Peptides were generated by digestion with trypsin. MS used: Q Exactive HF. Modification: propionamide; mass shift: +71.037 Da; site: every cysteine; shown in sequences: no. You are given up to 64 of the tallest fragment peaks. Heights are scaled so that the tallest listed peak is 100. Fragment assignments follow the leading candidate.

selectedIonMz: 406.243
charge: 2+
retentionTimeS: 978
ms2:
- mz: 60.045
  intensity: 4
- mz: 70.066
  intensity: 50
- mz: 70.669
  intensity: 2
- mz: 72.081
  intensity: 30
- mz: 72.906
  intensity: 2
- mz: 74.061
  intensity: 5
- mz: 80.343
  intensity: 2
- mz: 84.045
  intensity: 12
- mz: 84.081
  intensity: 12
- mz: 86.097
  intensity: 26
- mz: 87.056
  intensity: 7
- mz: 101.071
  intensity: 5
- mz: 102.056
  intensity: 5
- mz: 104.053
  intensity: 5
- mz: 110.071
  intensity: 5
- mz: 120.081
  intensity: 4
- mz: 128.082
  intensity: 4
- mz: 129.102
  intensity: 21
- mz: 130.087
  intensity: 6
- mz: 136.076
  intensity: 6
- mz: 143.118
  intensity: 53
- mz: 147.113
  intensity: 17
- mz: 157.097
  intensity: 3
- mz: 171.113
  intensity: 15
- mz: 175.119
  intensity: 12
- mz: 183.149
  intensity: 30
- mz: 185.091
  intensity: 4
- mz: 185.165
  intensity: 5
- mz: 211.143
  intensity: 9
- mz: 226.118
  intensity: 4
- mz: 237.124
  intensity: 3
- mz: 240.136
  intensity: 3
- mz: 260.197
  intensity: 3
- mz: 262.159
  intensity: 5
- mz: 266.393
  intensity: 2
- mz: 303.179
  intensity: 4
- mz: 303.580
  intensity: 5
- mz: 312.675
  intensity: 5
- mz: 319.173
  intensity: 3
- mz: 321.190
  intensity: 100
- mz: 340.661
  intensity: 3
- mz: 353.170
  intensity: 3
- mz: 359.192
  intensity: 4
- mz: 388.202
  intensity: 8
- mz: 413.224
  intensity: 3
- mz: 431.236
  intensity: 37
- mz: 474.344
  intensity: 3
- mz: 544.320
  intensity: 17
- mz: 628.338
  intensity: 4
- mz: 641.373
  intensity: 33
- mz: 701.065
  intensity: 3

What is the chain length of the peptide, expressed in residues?
7 residues in total.

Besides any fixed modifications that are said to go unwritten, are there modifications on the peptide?
No, none to report.

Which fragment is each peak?
175.119 is y1 +R, 303.179 is y2 +Q, 431.236 is y3 +Q, 544.320 is y4 +I, 641.373 is y5 +P, 321.190 is y5++, 171.113 is b2 +AV, 413.224 is y3-H2O, 312.675 is y5-NH3++, 143.118 is a2, 183.149 is internal-PI-CO, 211.143 is internal-PI, 70.066 is imm. P, 72.081 is imm. V, 84.045 is imm. Q-NH3, 86.097 is imm. L/I, 101.071 is imm. Q

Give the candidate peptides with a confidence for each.
1. AVPIQQR: 98%

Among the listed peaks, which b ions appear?
b2.